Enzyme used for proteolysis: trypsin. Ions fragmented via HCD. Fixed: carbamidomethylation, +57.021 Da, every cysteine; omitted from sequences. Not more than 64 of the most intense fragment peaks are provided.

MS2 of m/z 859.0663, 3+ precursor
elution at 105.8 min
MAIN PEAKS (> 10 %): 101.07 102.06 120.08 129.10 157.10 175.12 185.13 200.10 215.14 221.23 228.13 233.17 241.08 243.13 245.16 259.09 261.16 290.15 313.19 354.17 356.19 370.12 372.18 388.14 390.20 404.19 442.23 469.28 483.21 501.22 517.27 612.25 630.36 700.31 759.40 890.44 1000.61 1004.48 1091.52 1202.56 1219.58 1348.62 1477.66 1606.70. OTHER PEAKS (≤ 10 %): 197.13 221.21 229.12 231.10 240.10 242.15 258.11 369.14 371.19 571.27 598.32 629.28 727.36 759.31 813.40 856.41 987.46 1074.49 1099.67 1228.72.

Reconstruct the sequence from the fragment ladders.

Given a precursor m/z of 859.0663 and a charge of 3+, the neutral mass equals 2574.177 Da.

Reading the y ions from the C-terminus, with water plus a proton (19.018) as the start:
y1 175.12: +156.10 = R
y2 290.15: +115.03 = D
y3 404.19: +114.04 = N
y4 517.27: +113.08 = L/I
y5 630.36: +113.09 = L/I
y6 759.40: +129.04 = E
y7 890.44: +131.04 = M
y8 1004.48: +114.04 = N
y9 1091.52: +87.04 = S
y10 1219.58: +128.06 = Q
y11 1348.62: +129.04 = E
y12 1477.66: +129.04 = E
y13 1606.70: +129.04 = E
Intact peptide (MH+) less the final y ion: 968.48 = a gap that this step does not resolve

The b series is read from the N-terminus and starts from a proton (1.007):
b(n) 157.10: +156.09 = possibly R, or G + V (order not shown)
b(n) 228.13: +71.03 = A
b(n) 356.19: +128.06 = Q
b(n) 469.28: +113.09 = L/I
b(n) 598.32: +129.04 = E
b(n) 727.36: +129.04 = E
b(n) 856.41: +129.05 = E

b 856.41 plus y 1606.70 differs from the neutral mass plus two protons by 113.08 = L/I

From these steps alone: (156.09 Da)AQLEEELEEEQSNMELLNDR. Mass does not tell L from I, so L stands for either.

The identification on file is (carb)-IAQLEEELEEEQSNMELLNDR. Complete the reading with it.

156.09: (carb)-I, 156.090 by calculation
Whole peptide: calculated 2574.176 Da, measured 2574.177.

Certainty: near certain
Interpreted peaks:
imm Q 101.07
imm E 102.06
a1 129.10
b1 157.10
y1 175.12
int. AQ 200.10
int. LE-CO 215.14
b2 228.13
int. EE-CO 231.10
int. EQ-H2O 240.10
int. EE-H2O 241.08
int. QL 242.15
int. LE 243.13
int. EQ 258.11
int. EE 259.09
y2 290.15
int. AQL 313.19
int. LEE-H2O 354.17
b3 356.19
int. EEE-H2O 370.12
int. QLE 371.19
int. LEE 372.18
int. EEE 388.14
y3 404.19
int. AQLE 442.23
b4 469.28
int. LEEE 501.22
y4 517.27
b5 598.32
y5 630.36
b6 727.36
y6 759.40
b7 856.41
y7 890.44
y8-NH3 987.46
y8 1004.48
y9-NH3 1074.49
y9 1091.52
y10-NH3 1202.56
y10 1219.58
y11 1348.62
y12 1477.66
y13 1606.70